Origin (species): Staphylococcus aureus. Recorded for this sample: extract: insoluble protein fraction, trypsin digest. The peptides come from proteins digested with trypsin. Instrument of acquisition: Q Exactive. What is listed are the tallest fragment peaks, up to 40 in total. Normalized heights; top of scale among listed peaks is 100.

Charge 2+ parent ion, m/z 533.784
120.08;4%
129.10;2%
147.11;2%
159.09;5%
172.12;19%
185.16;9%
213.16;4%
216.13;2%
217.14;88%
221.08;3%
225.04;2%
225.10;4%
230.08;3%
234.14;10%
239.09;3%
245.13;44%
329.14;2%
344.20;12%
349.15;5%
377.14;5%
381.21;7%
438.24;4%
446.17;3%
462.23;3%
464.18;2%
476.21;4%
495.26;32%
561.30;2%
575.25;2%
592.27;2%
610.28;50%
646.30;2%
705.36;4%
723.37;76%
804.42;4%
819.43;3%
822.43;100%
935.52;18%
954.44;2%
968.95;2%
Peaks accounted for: 147.11 [y_1 +K] | 234.14 [y_2 +S] | 381.21 [y_3 +F] | 438.24 [y_4 +G] | 495.26 [y_5 +G] | 610.28 [y_6 +D] | 723.37 [y_7 +I] | 822.43 [y_8 +V] | 935.52 [y_9 +L] | 245.13 [b_2 +ML] | 344.20 [b_3 +V] | 129.10 [y_1-H2O] | 216.13 [y_2-H2O] | 592.27 [y_6-H2O] | 705.36 [y_7-H2O] | 804.42 [y_8-H2O] | 217.14 [a_2] | 185.16 [LV-CO internal] | 213.16 [LV internal] | 230.08 [DGG internal] | 349.15 [GGFS internal] | 377.14 [DGGF internal] | 120.08 [immonium F]
Best candidate: MLVIDGGFSK, probability 0.99
PTMs: none
Formula: C48H79N11O14S
Bond coverage: 9 of 9
Protein: Fructose-1,6-bisphosphatase class 3 (fbp, Q99RB9)
Position in protein: 562-571
Neutral mass: 1065.553 Da